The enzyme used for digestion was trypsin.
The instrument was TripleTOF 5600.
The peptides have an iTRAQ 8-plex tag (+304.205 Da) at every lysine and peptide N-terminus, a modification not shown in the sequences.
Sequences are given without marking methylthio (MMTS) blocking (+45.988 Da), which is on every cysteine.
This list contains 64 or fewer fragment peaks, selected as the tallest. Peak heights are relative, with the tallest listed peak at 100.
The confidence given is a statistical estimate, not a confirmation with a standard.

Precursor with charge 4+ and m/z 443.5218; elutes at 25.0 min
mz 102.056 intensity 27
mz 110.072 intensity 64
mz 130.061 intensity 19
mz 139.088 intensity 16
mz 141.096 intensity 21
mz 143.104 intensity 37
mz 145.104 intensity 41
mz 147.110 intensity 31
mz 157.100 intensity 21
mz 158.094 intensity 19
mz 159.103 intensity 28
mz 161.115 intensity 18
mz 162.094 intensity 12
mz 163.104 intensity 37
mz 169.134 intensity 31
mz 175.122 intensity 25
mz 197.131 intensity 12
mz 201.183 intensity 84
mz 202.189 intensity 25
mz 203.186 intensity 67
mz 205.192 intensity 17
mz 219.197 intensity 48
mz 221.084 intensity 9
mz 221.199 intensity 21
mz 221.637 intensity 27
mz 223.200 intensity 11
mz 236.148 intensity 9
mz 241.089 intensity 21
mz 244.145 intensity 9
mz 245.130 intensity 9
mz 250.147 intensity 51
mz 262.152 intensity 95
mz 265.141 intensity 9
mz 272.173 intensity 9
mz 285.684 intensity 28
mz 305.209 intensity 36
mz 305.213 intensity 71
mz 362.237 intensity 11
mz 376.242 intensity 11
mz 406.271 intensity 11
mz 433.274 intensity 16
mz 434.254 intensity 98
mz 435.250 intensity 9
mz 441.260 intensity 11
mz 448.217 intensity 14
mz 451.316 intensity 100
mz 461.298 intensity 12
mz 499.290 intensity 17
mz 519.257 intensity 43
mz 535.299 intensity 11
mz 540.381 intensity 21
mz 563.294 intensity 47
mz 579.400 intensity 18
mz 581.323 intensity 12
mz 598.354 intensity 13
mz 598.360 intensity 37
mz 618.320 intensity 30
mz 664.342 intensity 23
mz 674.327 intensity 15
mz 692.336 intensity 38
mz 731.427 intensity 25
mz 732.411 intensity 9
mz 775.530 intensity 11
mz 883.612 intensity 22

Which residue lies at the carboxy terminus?
Lysine, symbol K.

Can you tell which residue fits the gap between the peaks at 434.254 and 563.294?
Gap 129.040: glutamate (E), residue mass 129.043.

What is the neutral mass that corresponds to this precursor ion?
1770.058 Da = 4 × (m/z − 1.00728).

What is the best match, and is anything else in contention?
EEEPVKK
Confidence: almost certain

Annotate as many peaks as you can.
{"102.056": "E immonium", "305.209": "intact tag", "434.254": "b1", "451.316": "y1", "535.299": "a2", "563.294": "b2", "664.342": "a3", "674.327": "b3-18", "692.336": "b3", "883.612": "y2"}